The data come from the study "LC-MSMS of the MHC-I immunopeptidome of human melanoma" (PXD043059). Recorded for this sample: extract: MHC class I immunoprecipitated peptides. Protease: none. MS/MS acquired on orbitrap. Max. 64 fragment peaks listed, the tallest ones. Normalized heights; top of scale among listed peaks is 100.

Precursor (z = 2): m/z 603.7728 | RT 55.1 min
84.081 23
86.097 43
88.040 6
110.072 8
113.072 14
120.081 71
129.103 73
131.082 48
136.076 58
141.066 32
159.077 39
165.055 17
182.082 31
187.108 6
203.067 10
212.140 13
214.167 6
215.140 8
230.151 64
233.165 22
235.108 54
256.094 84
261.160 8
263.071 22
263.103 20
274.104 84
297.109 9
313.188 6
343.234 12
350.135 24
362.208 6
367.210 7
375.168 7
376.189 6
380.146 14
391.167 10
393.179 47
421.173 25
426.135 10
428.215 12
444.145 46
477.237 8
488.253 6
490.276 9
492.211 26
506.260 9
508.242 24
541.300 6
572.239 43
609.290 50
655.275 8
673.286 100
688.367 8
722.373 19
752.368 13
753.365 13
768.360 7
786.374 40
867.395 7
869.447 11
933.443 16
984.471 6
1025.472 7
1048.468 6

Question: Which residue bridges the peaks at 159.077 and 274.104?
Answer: Measured gap 115.027 versus residue mass 115.027: a match to aspartate (D).

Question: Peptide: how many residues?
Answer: Peptide length = 10 residues.

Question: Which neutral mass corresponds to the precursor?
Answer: With 1.00728 as the proton mass, (m/z − 1.00728) × 2 = 1205.531 Da.

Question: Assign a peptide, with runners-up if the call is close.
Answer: ASDFITKM[Oxidation]DY (very strong, 99%)

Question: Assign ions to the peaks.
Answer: imm K-NH3 = 84.081, imm L/I = 86.097, imm D = 88.040, imm F = 120.081, a_2 = 131.082, imm Y = 136.076, b_2-H2O = 141.066, b_2 = 159.077, y_1 = 182.082, int SD = 203.067, int TK-H2O = 212.140, int IT = 215.140, int TK = 230.151, int FI-CO = 233.165, int DF-CO = 235.108, b_3-H2O = 256.094, int FI = 261.160, int M[Oxidation]D = 263.071, int DF = 263.103, b_3 = 274.104, y_2 = 297.109, int ITK = 343.234, int SDF = 350.135, int FIT = 362.208, int DFI = 376.189, y_3-CH4SO = 380.146, int KM[Oxidation]D = 391.167, a_4 = 393.179, b_4 = 421.173, y_3-H2O = 426.135, y_3 = 444.145, int DFIT = 477.237, int TKM[Oxidation]D = 492.211, y_4-CH4SO = 508.242, y_4 = 572.239, y_5-CH4SO = 609.290, y_5-H2O = 655.275, y_5 = 673.286, y_6-CH4SO = 722.373, y_6-H2O = 768.360, y_6 = 786.374, y_7-CH4SO = 869.447, y_7 = 933.443, y_8-CH4SO = 984.471, b_9 = 1025.472, y_8 = 1048.468

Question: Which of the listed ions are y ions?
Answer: y1, y2, y3, y4, y5, y6, y7 and y8.